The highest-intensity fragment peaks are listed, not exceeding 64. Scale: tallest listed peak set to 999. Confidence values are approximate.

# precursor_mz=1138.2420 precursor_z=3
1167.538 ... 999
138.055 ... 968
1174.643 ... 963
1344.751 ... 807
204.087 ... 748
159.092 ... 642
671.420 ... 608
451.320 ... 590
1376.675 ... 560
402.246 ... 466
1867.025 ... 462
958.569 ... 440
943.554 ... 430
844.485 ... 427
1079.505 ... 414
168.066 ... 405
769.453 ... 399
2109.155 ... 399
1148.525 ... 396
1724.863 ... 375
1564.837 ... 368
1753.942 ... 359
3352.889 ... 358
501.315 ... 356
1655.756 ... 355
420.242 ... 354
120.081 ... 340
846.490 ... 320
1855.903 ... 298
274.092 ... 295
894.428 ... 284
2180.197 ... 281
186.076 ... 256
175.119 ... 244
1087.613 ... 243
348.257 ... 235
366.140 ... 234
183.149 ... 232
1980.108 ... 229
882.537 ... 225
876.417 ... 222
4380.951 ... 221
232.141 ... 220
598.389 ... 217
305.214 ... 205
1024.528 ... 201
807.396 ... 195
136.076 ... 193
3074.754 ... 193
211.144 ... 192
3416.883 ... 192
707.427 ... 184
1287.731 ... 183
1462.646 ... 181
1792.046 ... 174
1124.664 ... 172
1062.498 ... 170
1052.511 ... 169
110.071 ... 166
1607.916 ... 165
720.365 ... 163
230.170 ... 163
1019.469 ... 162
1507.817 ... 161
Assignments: {"175.119": "y1", "232.141": "y2", "305.214": "whole tag", "846.490": "b5"}
Peptide: [TMTpro]-LAEDLPPNTLDELIDELGGPENVAEMTGR, 0.60 or other, 0.40
Measured neutral mass: 3411.704 Da

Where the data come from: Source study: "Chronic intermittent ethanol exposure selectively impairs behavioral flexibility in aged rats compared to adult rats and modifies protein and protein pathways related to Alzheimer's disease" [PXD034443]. The sample was obtained from Rattus norvegicus. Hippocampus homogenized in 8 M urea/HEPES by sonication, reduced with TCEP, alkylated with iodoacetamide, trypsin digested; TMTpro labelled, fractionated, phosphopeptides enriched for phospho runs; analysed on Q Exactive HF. Sample conditions: material: hippocampus; time: young adult (8 weeks old at start); tmt mix: ethanol gavage and water gavage rats; fraction: 14. Peptides were generated by digestion with trypsin. Which instrument? Q Exactive HF.